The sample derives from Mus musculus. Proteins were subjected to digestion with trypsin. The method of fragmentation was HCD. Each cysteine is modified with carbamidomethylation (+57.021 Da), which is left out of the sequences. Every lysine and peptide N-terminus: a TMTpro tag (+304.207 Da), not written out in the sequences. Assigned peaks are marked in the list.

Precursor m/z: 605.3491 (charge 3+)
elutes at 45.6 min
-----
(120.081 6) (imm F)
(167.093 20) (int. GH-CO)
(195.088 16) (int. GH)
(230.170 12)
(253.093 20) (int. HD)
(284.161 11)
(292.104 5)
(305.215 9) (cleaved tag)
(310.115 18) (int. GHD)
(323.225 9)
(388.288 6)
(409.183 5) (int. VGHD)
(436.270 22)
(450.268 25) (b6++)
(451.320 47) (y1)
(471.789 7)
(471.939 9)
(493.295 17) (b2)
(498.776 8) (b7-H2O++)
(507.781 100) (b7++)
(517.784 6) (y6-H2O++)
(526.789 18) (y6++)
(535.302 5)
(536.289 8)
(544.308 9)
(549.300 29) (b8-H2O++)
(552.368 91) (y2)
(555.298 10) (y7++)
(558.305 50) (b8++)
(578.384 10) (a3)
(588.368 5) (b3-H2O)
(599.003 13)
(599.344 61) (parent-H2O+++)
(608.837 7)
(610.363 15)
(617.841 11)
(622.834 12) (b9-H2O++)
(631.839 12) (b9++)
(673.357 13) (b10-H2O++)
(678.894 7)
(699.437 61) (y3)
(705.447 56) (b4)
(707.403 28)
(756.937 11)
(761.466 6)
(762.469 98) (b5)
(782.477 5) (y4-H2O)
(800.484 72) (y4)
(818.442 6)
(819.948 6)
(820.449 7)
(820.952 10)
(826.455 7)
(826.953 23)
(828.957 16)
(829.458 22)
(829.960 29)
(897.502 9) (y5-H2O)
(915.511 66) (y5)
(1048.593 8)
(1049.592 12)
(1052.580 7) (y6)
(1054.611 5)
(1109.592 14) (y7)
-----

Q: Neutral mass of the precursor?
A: 1813.025 Da, found by subtracting 1.00728 from the m/z and multiplying the difference by 3.

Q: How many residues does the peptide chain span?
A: Residues: 11.

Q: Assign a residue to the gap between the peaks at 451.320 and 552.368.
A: The distance between the peaks is 101.048, which fits the residue mass of threonine (T), 101.048.

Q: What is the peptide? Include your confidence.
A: STLVGHDTFTK [99%]